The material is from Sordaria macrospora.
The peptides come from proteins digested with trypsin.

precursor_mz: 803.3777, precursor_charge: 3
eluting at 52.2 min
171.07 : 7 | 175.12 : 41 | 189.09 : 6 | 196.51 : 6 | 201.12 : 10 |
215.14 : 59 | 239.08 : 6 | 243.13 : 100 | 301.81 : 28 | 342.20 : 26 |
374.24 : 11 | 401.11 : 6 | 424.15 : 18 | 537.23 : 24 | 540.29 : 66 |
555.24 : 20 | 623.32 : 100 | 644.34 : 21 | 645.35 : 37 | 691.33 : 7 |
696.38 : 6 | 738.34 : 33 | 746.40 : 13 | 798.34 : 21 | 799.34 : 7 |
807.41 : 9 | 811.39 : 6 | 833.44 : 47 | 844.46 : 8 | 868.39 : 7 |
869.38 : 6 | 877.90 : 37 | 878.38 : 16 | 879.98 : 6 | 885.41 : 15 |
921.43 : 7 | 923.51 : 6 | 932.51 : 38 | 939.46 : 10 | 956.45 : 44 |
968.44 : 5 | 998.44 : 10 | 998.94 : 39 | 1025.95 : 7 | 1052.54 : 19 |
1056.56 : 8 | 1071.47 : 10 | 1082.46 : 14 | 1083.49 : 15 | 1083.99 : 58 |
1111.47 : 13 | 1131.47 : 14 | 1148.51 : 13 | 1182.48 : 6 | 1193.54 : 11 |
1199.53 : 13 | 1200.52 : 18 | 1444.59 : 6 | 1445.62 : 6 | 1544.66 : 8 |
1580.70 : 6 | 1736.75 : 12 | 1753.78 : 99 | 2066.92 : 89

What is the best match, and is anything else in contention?
LEVANQPGREDQDAFDGYLDR
Posterior probability: 99%

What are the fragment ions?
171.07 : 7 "?" | 175.12 : 41 "y1" | 189.09 : 6 "?" | 196.51 : 6 "?" | 201.12 : 10 "?" |
215.14 : 59 "a2" | 239.08 : 6 "?" | 243.13 : 100 "b2" | 301.81 : 28 "?" | 342.20 : 26 "b3" |
374.24 : 11 "?" | 401.11 : 6 "?" | 424.15 : 18 "?" | 537.23 : 24 "?" | 540.29 : 66 "?" |
555.24 : 20 "?" | 623.32 : 100 "y5" | 644.34 : 21 "?" | 645.35 : 37 "?" | 691.33 : 7 "?" |
696.38 : 6 "?" | 738.34 : 33 "y6" | 746.40 : 13 "?" | 798.34 : 21 "?" | 799.34 : 7 "?" |
807.41 : 9 "?" | 811.39 : 6 "?" | 833.44 : 47 "?" | 844.46 : 8 "?" | 868.39 : 7 "?" |
869.38 : 6 "?" | 877.90 : 37 "?" | 878.38 : 16 "?" | 879.98 : 6 "?" | 885.41 : 15 "y7" |
921.43 : 7 "?" | 923.51 : 6 "?" | 932.51 : 38 "?" | 939.46 : 10 "?" | 956.45 : 44 "y8" |
968.44 : 5 "?" | 998.44 : 10 "y17++" | 998.94 : 39 "?" | 1025.95 : 7 "?" | 1052.54 : 19 "?" |
1056.56 : 8 "?" | 1071.47 : 10 "y9" | 1082.46 : 14 "?" | 1083.49 : 15 "?" | 1083.99 : 58 "?" |
1111.47 : 13 "?" | 1131.47 : 14 "?" | 1148.51 : 13 "?" | 1182.48 : 6 "?" | 1193.54 : 11 "?" |
1199.53 : 13 "y10" | 1200.52 : 18 "?" | 1444.59 : 6 "?" | 1445.62 : 6 "?" | 1544.66 : 8 "?" |
1580.70 : 6 "?" | 1736.75 : 12 "y15-NH3" | 1753.78 : 99 "y15" | 2066.92 : 89 "y18"